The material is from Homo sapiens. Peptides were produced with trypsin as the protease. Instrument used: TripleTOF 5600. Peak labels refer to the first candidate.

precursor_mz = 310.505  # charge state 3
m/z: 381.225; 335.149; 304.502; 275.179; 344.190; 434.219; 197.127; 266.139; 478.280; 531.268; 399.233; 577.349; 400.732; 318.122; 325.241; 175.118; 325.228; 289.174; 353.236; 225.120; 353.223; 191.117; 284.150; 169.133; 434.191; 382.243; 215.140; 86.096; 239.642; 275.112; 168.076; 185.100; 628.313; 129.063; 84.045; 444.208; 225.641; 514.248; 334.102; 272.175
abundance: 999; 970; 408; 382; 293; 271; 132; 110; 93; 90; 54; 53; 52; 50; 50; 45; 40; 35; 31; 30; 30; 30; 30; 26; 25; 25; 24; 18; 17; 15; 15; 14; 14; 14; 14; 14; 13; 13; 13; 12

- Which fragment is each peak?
  y1 at 175.118, y2 at 335.149, y2++ at 168.076, y3 at 434.219, y4 at 531.268, y4++ at 266.139, y5++ at 344.190, y6++ at 400.732, b3 at 399.233, y2-NH3 at 318.122, y4-NH3 at 514.248, b2-H2O at 225.120, b3-H2O at 381.225, b3-H2O++ at 191.117, b4-H2O at 478.280, b4-H2O++ at 239.642, b5-H2O at 577.349, b5-H2O++ at 289.174, a2 at 215.140, p-H2O+++ at 304.502, int PV-CO at 169.133, int PV at 197.127, immonium E-H2O at 84.045, immonium L/I at 86.096

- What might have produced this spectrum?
  EIRPVC[+57.0215]R
Estimated probability: 0.99

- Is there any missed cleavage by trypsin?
  Zero.

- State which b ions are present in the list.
  b3.

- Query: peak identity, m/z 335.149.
  What appears at m/z 335.149 is y2, namely the last 2 residues (CR), charge 1+.